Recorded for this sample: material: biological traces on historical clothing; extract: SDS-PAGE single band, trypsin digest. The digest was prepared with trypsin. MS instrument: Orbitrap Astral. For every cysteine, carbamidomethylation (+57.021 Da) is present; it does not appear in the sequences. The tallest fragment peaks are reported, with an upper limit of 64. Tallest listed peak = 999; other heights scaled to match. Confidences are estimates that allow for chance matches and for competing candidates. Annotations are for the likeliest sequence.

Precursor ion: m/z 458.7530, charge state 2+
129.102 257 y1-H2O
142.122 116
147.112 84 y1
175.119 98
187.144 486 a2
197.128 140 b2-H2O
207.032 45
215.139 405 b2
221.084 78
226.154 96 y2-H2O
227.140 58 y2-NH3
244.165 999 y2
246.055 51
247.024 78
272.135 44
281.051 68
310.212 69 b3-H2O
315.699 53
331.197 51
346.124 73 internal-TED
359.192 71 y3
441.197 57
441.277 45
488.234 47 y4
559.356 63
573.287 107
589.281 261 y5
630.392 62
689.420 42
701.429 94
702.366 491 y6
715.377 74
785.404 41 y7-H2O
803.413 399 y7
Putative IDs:
1. LTLTEDPK (50%)
2. ITLTEDPK (50%)
Neutral mass: 915.491 Da